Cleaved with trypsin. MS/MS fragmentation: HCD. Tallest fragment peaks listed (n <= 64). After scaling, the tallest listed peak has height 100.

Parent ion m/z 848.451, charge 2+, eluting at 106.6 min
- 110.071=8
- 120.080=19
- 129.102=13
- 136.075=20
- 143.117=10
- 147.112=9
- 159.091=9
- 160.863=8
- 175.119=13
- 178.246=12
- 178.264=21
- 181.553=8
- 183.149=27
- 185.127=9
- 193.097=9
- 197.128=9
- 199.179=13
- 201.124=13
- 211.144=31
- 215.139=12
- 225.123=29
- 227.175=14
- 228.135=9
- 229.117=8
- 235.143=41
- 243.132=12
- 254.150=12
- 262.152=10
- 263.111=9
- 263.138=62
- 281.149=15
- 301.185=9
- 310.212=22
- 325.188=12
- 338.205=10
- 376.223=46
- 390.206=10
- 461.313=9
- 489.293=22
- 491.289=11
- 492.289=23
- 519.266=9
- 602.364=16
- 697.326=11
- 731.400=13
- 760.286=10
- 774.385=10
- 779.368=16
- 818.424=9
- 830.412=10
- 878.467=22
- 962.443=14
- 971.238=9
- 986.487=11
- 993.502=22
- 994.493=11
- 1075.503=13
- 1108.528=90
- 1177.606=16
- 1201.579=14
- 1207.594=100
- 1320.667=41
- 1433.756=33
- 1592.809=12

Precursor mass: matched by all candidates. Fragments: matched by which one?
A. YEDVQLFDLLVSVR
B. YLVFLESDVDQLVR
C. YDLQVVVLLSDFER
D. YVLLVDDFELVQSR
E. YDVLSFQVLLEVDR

Best fit: D

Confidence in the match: secure, 99%
Peak labels: y10+ = 1207.594, y9+ = 1108.528, b2+ = 263.138, b3+ = 376.223, y11+ = 1320.667, a2+ = 235.143, y12+ = 1433.756, internal EL-H2O = 225.123, y8+ = 993.502, y7+ = 878.467, immonium Y = 136.075, immonium F = 120.080, y5+ = 602.364, internal LL = 227.175, internal LL-CO = 199.179, y6+ = 731.400, y1+ = 175.119, internal EL-CO = 215.139, internal EL = 243.132, y2+ = 262.152, y3+ = 390.206, b7+ = 818.424, internal VQ = 228.135